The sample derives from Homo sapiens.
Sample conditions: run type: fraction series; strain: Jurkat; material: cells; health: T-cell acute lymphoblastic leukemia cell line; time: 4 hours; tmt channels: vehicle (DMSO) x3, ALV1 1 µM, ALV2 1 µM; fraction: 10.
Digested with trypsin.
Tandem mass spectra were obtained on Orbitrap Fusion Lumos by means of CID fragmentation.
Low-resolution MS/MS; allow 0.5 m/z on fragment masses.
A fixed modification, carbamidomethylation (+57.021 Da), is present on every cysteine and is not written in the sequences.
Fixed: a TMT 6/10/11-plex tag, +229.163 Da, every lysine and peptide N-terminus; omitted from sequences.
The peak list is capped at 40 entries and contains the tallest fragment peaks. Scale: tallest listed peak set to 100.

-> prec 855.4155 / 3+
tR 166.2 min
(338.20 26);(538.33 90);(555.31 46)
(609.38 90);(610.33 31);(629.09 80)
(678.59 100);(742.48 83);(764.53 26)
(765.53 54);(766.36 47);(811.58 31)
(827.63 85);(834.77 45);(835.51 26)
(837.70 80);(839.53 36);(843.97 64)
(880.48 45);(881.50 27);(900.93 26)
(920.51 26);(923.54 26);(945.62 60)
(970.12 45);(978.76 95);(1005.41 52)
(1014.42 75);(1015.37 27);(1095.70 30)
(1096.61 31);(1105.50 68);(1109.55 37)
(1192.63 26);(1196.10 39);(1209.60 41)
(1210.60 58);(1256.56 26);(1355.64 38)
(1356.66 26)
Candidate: DFM[Oxidation]IQGGDFVNGDGTGVASIYR
Certainty: fairly confident
Could also be: nothing close
Calculated monoisotopic mass: 2563.2216 Da
Error: +1.2 ppm
Share of listed intensity explained: 41%
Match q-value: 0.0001
From protein: Peptidyl-prolyl cis-trans isomerase H (PPIH, O43447)
Protein positions: 71-92
Precursor neutral mass: 2563.225 Da
Residues whose order the peaks leave open: D1-Q5, G6-D8, G12-D13, G14-T15, G16-V17, S19-I20, Y21-R22
Assigned peaks:
(338.20 26) y2;(538.33 90) y4;(555.31 46) unassigned
(609.38 90) y5;(610.33 31) y5 isotope;(629.09 80) unassigned
(678.59 100) unassigned;(742.48 83) unassigned;(764.53 26) unassigned
(765.53 54) y7;(766.36 47) unassigned;(811.58 31) unassigned
(827.63 85) unassigned;(834.77 45) unassigned;(835.51 26) unassigned
(837.70 80) unassigned;(839.53 36) unassigned;(843.97 64) unassigned
(880.48 45) b5;(881.50 27) b5 isotope;(900.93 26) unassigned
(920.51 26) b6-NH3;(923.54 26) y9;(945.62 60) unassigned
(970.12 45) unassigned;(978.76 95) b17++;(1005.41 52) unassigned
(1014.42 75) b18++;(1015.37 27) unassigned;(1095.70 30) y11
(1096.61 31) unassigned;(1105.50 68) unassigned;(1109.55 37) b8
(1192.63 26) y12-NH3;(1196.10 39) unassigned;(1209.60 41) y12
(1210.60 58) unassigned;(1256.56 26) b9;(1355.64 38) b10
(1356.66 26) b10 isotope